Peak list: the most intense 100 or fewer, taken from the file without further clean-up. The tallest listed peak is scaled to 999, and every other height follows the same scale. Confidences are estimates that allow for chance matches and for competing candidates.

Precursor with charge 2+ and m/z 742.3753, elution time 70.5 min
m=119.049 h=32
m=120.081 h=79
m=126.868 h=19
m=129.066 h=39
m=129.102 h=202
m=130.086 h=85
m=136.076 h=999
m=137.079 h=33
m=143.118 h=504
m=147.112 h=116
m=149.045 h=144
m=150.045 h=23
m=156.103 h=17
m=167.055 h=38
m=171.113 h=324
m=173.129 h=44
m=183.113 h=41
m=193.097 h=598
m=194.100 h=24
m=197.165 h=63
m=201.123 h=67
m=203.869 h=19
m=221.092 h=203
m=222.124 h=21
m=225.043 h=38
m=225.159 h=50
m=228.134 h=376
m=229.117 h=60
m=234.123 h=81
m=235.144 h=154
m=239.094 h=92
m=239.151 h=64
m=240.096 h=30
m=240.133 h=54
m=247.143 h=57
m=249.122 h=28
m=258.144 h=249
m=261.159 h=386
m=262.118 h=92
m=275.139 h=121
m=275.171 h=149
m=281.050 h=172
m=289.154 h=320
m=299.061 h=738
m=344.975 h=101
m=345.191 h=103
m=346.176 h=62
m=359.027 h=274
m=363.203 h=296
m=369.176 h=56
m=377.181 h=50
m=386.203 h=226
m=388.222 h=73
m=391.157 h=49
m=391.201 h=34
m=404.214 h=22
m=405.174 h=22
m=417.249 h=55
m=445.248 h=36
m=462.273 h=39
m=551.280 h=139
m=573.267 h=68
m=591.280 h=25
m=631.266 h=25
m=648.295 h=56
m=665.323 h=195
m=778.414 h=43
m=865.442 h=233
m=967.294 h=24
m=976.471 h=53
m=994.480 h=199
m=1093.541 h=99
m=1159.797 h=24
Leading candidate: GLGYVESINFEQK (confident)
Calculated mass: 1482.7355 Da
Backbone bonds with an ion: 11 of 12
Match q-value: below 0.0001
Protein: Ribonucleoside-diphosphate reductase (BG04_1398, A0A0B6AVP0)
Position in protein: 79-91
Observed mass: 1482.736 Da
Interpreted peaks: 136.076 imm(Y) | 193.097 int. GY-CO | 143.118 a2 | 228.134 b3 | 171.113 b2 | 363.203 a4 | 258.144 y2-NH3 | 865.442 y7 | 386.203 y3-H2O | 221.092 int. GY | 129.102 y1-H2O | 994.480 y8 | 665.323 y5 | 275.171 y2 | 551.280 y4 | 147.112 y1 | 1093.541 y9 | 262.118 int. NF | 130.086 y1-NH3 | 234.123 int. NF-CO | 120.081 imm(F) | 201.123 int. SI | 229.117 int. VE | 648.295 y5-NH3 | 976.471 y8-H2O | 173.129 int. SI-CO | 778.414 y6 | 183.113 int. SI-H2O | 391.201 b4 | 137.079 imm(Y) 13C | 194.100 int. GY-CO 13C | 405.174 int. FEQ | 404.214 y3

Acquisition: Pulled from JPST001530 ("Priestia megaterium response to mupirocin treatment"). The sample was obtained from Priestia megaterium NBRC 15308 = ATCC 14581. The study examines the expression of two isoleucyl-tRNA synthetase genes (ileS1, constitutive; ileS2, stress-induced and conferring mupirocin resistance) in Priestia megaterium. Cells were grown under control conditions and with mupirocin, and their proteomes were analysed. The sample: strain: NBRC 15308 (ATCC 14581). The digest was prepared with trypsin. Measurements were performed with Q Exactive as the instrument.